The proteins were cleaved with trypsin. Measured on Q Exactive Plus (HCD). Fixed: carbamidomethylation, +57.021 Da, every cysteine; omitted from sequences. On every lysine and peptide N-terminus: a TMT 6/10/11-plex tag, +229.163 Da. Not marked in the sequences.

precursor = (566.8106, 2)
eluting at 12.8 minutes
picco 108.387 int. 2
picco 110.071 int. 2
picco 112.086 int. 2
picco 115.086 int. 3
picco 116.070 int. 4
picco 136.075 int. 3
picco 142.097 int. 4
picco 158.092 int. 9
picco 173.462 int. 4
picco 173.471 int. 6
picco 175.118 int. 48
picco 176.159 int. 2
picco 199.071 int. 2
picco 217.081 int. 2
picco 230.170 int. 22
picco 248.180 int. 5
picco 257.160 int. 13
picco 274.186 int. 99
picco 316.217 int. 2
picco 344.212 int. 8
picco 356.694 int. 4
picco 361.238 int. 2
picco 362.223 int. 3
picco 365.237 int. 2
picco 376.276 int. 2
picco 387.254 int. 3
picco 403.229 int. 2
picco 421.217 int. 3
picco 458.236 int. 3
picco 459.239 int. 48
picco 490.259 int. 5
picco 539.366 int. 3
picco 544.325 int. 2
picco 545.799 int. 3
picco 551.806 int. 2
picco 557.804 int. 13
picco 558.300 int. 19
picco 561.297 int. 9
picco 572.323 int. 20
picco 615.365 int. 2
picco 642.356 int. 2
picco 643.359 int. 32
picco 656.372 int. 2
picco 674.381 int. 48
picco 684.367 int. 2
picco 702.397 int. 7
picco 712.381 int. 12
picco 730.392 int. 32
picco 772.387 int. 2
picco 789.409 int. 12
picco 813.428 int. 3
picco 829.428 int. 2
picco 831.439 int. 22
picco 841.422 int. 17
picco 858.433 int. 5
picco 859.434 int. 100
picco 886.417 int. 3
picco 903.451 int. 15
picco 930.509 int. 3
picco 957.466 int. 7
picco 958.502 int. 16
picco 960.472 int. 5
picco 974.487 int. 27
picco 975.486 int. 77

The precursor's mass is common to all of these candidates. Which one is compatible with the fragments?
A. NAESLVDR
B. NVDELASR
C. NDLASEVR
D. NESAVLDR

Choice C, NDLASEVR.

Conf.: very high
Assignments: 112.09 = Imm-R-NH3, 158.09 = y_1-NH3, 175.12 = y_1, 199.07 = internal-SE-H2O, 217.08 = internal-SE, 230.17 = whole tag, 257.16 = y_2-NH3, 274.19 = y_2, 316.22 = a_1, 344.21 = b_1, 403.23 = y_3, 459.24 = b_2, 490.26 = y_4, 544.33 = a_3, 557.80 = precursor-H2O++, 558.30 = precursor-NH3++, 561.30 = y_5, 572.32 = b_3, 615.37 = a_4, 643.36 = b_4, 656.37 = y_6-H2O, 674.38 = y_6, 702.40 = a_5, 712.38 = b_5-H2O, 730.39 = b_5, 772.39 = y_7-NH3, 789.41 = y_7, 831.44 = a_6, 841.42 = b_6-H2O, 859.43 = b_6, 930.51 = a_7, 958.50 = b_7